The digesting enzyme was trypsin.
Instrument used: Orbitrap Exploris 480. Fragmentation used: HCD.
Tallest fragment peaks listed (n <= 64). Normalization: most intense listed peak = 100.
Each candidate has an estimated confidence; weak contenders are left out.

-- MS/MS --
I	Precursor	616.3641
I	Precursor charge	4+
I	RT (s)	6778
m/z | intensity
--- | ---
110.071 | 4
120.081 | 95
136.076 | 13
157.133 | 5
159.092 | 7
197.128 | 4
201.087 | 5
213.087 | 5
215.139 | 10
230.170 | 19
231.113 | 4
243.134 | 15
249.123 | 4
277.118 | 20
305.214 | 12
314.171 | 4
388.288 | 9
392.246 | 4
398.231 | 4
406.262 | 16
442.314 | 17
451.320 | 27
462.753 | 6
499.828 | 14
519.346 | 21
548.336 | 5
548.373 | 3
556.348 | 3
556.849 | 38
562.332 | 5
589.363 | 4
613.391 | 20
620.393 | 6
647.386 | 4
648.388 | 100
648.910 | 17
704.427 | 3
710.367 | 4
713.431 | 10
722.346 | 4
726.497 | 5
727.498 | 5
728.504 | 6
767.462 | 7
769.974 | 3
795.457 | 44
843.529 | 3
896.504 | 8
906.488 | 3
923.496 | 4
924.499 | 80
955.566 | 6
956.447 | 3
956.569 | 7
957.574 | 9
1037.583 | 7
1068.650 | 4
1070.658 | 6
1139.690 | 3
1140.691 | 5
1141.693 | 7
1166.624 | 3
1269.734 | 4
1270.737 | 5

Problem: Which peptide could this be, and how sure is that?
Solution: (+304.21)-TLEFELEALNDK(+304.21)K(+304.21) (confidence 99%)

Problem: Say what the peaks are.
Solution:
| m/z | ion |
|---|---|
| 120.081 | imm(F) |
| 201.087 | internal-EA |
| 215.139 | internal-LE-CO |
| 243.134 | internal-LE |
| 249.123 | internal-EF-CO |
| 277.118 | internal-EF |
| 305.214 | cleaved tag |
| 314.171 | internal-LEA |
| 406.262 | b1 |
| 442.314 | y2++ |
| 451.320 | y1 |
| 499.828 | y3++ |
| 519.346 | b2 |
| 548.336 | y4-NH3++ |
| 556.849 | y4++ |
| 613.391 | y5++ |
| 620.393 | a3 |
| 648.388 | b3 |
| 648.910 | y6++ |
| 704.427 | y7-H2O++ |
| 713.431 | y7++ |
| 767.462 | a4 |
| 769.974 | y8++ |
| 795.457 | b4 |
| 896.504 | a5 |
| 906.488 | b5-H2O |
| 924.499 | b5 |
| 1037.583 | b6 |
| 1166.624 | b7 |